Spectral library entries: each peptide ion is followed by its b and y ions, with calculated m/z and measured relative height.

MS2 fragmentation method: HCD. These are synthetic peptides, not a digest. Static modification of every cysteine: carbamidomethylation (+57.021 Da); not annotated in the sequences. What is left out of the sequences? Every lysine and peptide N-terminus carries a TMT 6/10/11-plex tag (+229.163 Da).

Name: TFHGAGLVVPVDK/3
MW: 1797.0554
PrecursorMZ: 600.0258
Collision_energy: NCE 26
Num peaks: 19
336.6870 2 b4++
344.2156 44 y4++
372.2055 4 b5++
376.2757 6 y1
393.7498 10 y5++
400.7163 25 b6++
457.2583 69 b7++
491.3027 11 y2
506.7925 100 b8++
556.3267 48 b9++
590.3711 6 y3
615.3452 2 b3
687.4238 93 y4
786.4922 14 y5
800.4252 1 b6
885.5607 4 y6
913.5093 3 b7
1012.5778 6 b8
1111.6461 10 b9

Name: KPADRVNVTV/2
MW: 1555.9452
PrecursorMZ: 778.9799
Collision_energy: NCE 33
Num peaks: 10
219.1339 7 y2
513.8267 21 b5++
563.3608 7 b6++
587.4281 100 b1
620.3823 20 b7++
669.9165 23 b8++
687.4148 69 y6
720.4404 41 b9++
870.5449 55 b4
970.5316 76 y9

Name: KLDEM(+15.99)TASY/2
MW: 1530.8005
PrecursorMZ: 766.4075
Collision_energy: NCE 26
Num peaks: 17
182.0812 4 y1
269.1132 11 y2
441.1980 2 y4
472.7945 14 b4++
546.3122 14 b5++
587.4281 7 b1
588.2334 2 y5
596.8361 42 b6++
632.3546 100 b7++
675.8706 80 b8++
700.5121 4 b2
717.2760 4 y6
815.5391 16 b3
944.5817 6 b4
1091.6171 4 b5
1192.6648 2 b6
1263.7019 2 b7

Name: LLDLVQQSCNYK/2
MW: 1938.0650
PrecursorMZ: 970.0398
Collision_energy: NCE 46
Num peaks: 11
343.2543 37 b1
376.2757 14 y1
456.3383 14 b2
539.3391 8 y2
571.3653 100 b3
653.3820 3 y3
684.4493 20 b4
783.5178 8 b5
813.4127 2 y4
900.4446 3 y5
911.5764 2 b6

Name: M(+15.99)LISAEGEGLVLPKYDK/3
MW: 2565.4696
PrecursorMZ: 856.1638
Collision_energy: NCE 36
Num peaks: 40
376.2757 46 y1
377.2056 13 b1
490.2897 11 b2
491.3027 10 y2
506.3156 2 y4++
554.8420 85 y5++
603.3737 17 b3
611.3840 40 y6++
654.3660 13 y3
660.9182 11 y7++
690.4058 8 b4
717.4603 5 y8++
745.9709 12 y9++
761.4429 9 b5
810.4922 3 y10++
839.0030 12 y11++
890.4855 14 b6
903.5243 5 y12++
939.0428 7 y13++
947.5070 6 b7
957.0627 1 b14++
982.5589 17 y14++
1011.6239 7 y4
1038.5944 2 b15++
1039.1010 8 y15++
1076.5496 6 b8
1095.6429 7 y16++
1096.1079 10 b16++
1108.6766 100 y5
1133.5710 25 b9
1221.7607 30 y6
1246.6550 11 b10
1320.8291 10 y7
1345.7235 7 b11
1433.9132 1 y8
1458.8075 4 b12
1490.9347 4 y9
1676.9988 2 y11
1806.0414 1 y12
1964.1105 1 y14

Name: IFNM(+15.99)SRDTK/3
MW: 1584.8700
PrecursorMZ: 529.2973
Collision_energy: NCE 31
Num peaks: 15
343.2543 49 b1
374.7294 40 y4++
376.2757 92 y1
418.2454 38 y5++
477.3234 96 y2
491.7631 11 y6++
497.7707 26 b6++
548.7845 11 y7++
555.2842 49 b7++
592.3503 100 y3
604.3656 72 b3
622.3188 57 y8++
751.4010 17 b4
838.4330 11 b5
1210.6088 6 b8

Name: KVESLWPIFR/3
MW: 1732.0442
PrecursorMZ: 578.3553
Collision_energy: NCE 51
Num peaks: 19
175.1190 92 y1
294.2177 24 b1++
322.1874 23 y2
343.7519 12 b2++
408.2732 93 b3++
435.2714 10 y3
451.7892 100 b4++
508.3312 28 b5++
532.3242 47 y4
587.4281 16 b1
601.3709 4 b6++
686.4965 8 b2
718.4035 10 y5
815.5391 18 b3
902.5712 20 b4
918.5196 9 y7
1015.6552 9 b5
1047.5621 5 y8
1146.6306 4 y9